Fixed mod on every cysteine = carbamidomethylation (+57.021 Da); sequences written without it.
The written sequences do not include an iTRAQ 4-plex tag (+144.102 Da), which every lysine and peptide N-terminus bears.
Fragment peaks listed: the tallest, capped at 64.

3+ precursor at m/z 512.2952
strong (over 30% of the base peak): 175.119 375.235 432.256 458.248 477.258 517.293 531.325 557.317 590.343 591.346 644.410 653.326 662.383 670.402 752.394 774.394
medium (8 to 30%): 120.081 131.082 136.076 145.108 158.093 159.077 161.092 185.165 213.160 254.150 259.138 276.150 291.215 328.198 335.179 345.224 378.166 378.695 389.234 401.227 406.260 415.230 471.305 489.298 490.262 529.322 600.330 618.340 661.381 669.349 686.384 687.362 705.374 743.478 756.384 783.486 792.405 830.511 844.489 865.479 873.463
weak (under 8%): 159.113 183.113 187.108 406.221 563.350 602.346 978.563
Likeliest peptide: MLQTSSVLVSGLR
Estimated probability: 99%
Mods: only the fixed ones; Molecular formula: C63[13C]3H119N18[15N]O20S; Theoretical neutral mass: 1533.8670 Da; Backbone bonds with an ion: 11 of 12; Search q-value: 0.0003
Fragment ions: 175.12 y1 | 345.22 y3 | 432.26 y4 | 531.33 y5 | 644.41 y6 | 743.48 y7 | 830.51 y8 | 276.15 b1 | 389.23 b2 | 517.29 b3 | 618.34 b4 | 705.37 b5 | 792.41 b6 | 158.09 y1-17 | 328.20 y3-17 | 415.23 y4-17 | 600.33 b4-18 | 687.36 b5-18 | 774.39 b6-18 | 873.46 b7-18 | 489.30 a3 | 590.34 a4 | 159.11 internal SV-28 | 185.17 internal VL-28 | 187.11 internal SV | 213.16 internal VL | 145.11 whole tag

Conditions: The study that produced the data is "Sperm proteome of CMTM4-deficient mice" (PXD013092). In terms of species, the sample is from Mus musculus. Pooled sperm proteins reduced with DTT, alkylated with iodoacetamide, trypsin digested overnight, iTRAQ labelled; analysed on a Q Exactive. Sample conditions: material: sperm; itraq mix: Cmtm4 knockout and wild type. The digesting enzyme was trypsin. The instrument was Q Exactive.